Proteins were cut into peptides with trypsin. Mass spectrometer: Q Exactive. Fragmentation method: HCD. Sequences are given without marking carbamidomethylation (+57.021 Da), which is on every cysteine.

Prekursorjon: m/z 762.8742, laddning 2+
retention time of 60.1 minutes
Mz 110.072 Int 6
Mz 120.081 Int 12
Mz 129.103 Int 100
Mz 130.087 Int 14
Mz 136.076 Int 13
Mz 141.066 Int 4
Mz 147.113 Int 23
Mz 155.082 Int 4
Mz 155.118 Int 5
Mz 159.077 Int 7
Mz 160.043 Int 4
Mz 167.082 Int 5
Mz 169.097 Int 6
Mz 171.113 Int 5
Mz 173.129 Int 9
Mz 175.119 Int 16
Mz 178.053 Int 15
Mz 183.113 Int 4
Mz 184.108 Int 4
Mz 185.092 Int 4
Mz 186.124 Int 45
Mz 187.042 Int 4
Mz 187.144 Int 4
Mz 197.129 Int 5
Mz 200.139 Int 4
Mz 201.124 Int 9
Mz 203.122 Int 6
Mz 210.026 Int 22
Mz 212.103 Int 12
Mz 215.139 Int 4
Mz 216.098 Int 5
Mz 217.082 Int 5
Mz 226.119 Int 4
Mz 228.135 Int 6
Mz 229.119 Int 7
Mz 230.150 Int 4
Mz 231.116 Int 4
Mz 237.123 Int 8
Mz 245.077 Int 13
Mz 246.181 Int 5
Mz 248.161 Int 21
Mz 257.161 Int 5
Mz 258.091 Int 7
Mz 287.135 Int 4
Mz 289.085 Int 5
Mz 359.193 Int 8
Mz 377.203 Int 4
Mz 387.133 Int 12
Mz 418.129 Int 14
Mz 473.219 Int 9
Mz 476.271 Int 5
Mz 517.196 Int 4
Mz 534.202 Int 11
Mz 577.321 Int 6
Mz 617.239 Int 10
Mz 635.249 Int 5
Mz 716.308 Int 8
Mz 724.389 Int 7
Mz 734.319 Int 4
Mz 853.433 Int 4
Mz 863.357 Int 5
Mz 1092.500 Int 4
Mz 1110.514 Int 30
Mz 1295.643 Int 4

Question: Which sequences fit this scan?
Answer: GTAGKPCEFTVETK
Reliability: 99%

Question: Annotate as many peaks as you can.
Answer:
imm(F): 120.081
y1-18: 129.103
y1-17: 130.087
b2-18: 141.066
y1: 147.113
b2: 159.077
b3-18: 212.103
y2-18: 230.150
y2: 248.161
int AGK: 257.161
b4: 287.135
y3-18: 359.193
y3: 377.203
int PCE: 387.133
y4: 476.271
int PCEF: 534.202
y5: 577.321
int PCEFT: 635.249
y6: 724.389
int PCEFTV: 734.319
y7: 853.433
y9-18: 1092.500
y9: 1110.514
y11: 1295.643

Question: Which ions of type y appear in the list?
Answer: y1, y2, y3, y4, y5, y6, y7, y9 and y11.

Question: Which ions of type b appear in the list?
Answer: b2 and b4.

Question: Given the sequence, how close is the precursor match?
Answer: Theory gives m/z 762.8718; the error is then +3.2 ppm.

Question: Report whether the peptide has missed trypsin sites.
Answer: Zero missed sites.